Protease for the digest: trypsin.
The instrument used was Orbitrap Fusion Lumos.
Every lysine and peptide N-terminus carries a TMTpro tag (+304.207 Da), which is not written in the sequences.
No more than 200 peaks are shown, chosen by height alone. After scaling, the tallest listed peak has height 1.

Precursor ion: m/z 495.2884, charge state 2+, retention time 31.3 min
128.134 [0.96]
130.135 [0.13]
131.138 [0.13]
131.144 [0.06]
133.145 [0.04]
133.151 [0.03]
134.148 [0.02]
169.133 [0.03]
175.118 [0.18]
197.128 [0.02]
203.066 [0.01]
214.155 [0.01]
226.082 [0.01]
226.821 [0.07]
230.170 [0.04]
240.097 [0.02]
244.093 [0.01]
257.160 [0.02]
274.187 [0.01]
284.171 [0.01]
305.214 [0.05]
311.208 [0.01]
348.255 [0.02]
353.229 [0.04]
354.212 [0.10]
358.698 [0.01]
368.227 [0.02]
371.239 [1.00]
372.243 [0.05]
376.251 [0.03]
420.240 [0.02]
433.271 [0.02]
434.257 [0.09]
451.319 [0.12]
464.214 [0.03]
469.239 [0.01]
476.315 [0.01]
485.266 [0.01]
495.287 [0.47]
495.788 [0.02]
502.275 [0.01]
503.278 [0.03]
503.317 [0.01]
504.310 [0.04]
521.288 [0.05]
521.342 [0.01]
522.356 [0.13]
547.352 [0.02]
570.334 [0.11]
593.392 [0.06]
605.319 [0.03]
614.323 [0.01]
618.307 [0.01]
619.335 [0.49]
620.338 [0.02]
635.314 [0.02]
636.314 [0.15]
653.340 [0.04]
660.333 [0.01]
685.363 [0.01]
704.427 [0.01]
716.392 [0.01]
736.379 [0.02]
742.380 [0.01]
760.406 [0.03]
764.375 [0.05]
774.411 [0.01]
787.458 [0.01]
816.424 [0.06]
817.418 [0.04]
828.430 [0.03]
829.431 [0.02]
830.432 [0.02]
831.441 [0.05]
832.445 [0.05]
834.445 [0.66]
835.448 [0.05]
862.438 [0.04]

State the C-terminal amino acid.
Arginine [R].

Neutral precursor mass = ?
The neutral mass is 988.562 Da, from (m/z − 1.00728) × 2.

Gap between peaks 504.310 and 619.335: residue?
The interval measures 115.025 and matches aspartate (D), residue mass 115.027.

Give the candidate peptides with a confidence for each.
AGADPVR, probability 0.98

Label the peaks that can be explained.
175.118 [y(1)], 274.187 [y(2)], 371.239 [y(3)], 614.323 [y(6)], 376.251 [b(1)], 433.271 [b(2)], 504.310 [b(3)], 619.335 [b(4)], 716.392 [b(5)], 257.160 [y(2)-NH3], 353.229 [y(3)-H2O], 354.212 [y(3)-NH3], 469.239 [y(4)-NH3], 348.255 [a(1)], 476.315 [a(3)], 495.287 [precursor 2+], 169.133 [internal-PV-CO], 197.128 [internal-PV], 244.093 [internal-GAD], 305.214 [tag ion], 128.134 [tag reporter], 130.135 [tag reporter], 131.138 [tag reporter], 131.144 [tag reporter], 133.145 [tag reporter], 133.151 [tag reporter], 134.148 [tag reporter], 372.243 [y(3) 13C], 495.788 [precursor 2+ 13C], 620.338 [b(4) 13C]

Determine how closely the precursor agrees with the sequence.
The error is -0.4 ppm relative to the theoretical m/z of 495.2886.